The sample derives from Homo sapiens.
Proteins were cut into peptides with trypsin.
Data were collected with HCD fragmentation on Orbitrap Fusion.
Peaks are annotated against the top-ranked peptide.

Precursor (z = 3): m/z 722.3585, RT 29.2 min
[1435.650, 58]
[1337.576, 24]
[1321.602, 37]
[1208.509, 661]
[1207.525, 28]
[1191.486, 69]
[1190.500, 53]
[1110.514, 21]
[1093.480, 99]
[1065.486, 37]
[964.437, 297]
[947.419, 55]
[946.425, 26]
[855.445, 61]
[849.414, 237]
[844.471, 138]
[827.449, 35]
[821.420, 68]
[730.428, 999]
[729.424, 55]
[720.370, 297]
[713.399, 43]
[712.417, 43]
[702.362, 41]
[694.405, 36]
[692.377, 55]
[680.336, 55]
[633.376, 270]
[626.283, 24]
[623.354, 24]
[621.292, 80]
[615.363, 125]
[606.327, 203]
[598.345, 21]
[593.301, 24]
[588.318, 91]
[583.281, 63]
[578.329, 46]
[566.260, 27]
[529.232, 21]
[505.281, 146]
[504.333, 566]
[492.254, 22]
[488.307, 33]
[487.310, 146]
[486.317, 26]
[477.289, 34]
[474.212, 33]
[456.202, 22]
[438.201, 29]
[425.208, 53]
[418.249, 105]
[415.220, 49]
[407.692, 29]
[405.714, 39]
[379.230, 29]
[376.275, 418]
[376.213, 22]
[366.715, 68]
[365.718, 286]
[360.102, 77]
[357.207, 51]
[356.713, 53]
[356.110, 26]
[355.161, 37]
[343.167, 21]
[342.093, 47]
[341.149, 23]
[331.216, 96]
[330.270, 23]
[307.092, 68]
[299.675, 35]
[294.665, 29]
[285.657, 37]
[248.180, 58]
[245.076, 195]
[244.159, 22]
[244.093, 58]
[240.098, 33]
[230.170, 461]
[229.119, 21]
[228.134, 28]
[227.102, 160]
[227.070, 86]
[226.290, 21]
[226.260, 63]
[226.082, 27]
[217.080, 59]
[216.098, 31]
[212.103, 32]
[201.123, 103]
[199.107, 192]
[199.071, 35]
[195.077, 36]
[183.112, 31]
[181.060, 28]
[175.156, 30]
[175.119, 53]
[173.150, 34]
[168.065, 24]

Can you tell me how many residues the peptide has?
Its length is 15 residues.

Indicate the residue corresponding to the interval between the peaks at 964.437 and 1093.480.
The peaks are 129.043 apart, matching glutamate (E) with residue mass 129.043.

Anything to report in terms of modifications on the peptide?
Yes. Modification entry: a TMT 6/10/11-plex tag on the N-terminus and a TMT 6/10/11-plex tag on K15.

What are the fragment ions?
y1 +K(tmt) (376.275), y2 +Q (504.333), y3 +E (633.376), y4 +P (730.428), y4(2+) (365.718), y5 +N (844.471), b1 +(tmt)-T (331.216), b2 +S (418.249), b3 +S (505.281), b4 +T (606.327), b5 +N (720.370), b6 +E (849.414), b7 +D (964.437), b8 +E (1093.480), b9 +D (1208.509), b10 +L (1321.602), y2-NH3 (487.310), y2-NH3(2+) (244.159), y3-H2O (615.363), y4-H2O (712.417), y4-NH3 (713.399), y4-H2O(2+) (356.713), y4-NH3(2+) (357.207), y5-NH3 (827.449), b4-H2O (588.318), b5-H2O (702.362), b7-H2O (946.425), b7-NH3 (947.419), b9-H2O (1190.500), b9-NH3 (1191.486), a3 (477.289), a4 (578.329), a5 (692.377), a6 (821.420), a8 (1065.486), int PE-CO (199.107), int DL-CO (201.123), int NP (212.103), int TN (216.098), int ED-CO (217.080), int NE-H2O (226.082), int PE (227.102), int LN (228.134), int DL (229.119), int NE (244.093), int ED (245.076), int DED-H2O (342.093), int PEQ (355.161), int DED (360.102), cleaved tag (230.170)

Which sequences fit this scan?
(tmt)-TSSTNEDEDLNPEQK(tmt), secure